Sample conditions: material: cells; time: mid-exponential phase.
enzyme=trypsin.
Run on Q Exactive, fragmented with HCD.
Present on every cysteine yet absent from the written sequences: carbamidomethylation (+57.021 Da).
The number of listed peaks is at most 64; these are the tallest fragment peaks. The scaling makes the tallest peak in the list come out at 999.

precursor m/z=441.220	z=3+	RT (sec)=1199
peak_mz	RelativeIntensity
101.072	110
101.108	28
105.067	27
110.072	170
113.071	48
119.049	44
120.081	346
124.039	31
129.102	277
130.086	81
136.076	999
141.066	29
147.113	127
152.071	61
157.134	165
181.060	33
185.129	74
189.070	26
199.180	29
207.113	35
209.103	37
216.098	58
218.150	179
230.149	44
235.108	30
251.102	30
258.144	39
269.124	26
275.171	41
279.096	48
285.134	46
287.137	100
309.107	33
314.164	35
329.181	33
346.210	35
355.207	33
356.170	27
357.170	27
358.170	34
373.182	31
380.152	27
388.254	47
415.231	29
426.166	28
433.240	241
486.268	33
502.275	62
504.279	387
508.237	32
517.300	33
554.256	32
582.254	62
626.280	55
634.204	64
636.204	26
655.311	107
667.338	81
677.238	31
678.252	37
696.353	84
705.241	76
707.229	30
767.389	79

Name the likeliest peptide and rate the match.
TKYDFYASQAK
How sure: very strong, 99%
Lower-ranked matches: n/a

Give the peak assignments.
101.07 Q immonium | 101.11 K immonium | 120.08 F immonium | 129.10 y(1)-H2O | 130.09 y(1)-NH3 | 136.08 Y immonium | 147.11 y(1) | 207.11 int YA-CO | 216.10 int SQ | 218.15 y(2) | 230.15 b(2) | 235.11 int YA | 251.10 int YD-CO | 269.12 int ASQ-H2O | 279.10 int YD | 287.14 int ASQ | 329.18 y(3)-NH3 | 346.21 y(3) | 358.17 int ASQA | 415.23 y(4)-H2O | 426.17 int YDF | 433.24 y(4) | 486.27 y(5)-H2O | 504.28 y(5) | 508.24 b(4) | 655.31 b(5) | 667.34 y(6)

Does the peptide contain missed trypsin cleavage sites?
missed=1; after K2.

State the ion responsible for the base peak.
m/z 136.076 represents Y immonium, namely the immonium ion of tyrosine.

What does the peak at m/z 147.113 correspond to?
m/z: 147.113 | Ion: y(1) | Description: the last residue (K), charge 1+

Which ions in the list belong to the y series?
y1, y2, y3, y4, y5 and y6.